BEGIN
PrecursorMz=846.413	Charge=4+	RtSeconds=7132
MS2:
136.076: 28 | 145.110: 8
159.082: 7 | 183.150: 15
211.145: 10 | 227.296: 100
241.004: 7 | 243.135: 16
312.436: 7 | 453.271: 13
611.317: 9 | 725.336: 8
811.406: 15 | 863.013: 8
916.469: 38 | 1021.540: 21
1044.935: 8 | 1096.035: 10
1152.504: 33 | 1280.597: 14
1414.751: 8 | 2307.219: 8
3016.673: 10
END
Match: IELNTSSVGYQC(+45.99)PIPIELVKPMGDIDYEGR, probability 0.60; or something else, probability 0.40
Fragment ions: 136.076 imm. Y; 183.150 internal PI-CO; 211.145 internal PI; 243.135 b2; 453.271 internal IPIE; 611.317 y16^3; 811.406 y14^2; 916.469 y16^2; 1021.540 y18^2; 1096.035 y19^2; 1152.504 y10; 1280.597 y11

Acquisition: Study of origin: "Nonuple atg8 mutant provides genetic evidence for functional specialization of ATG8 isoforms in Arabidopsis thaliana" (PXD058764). organism=Arabidopsis thaliana. Sample details: strain: Col-0; material: seedlings, 7-day-old; extract: streptavidin pull-down of biotinylated proteins, on-bead trypsin digest. Protein cleavage by trypsin. Fragmentation by HCD; spectra measured on Orbitrap Exploris 480.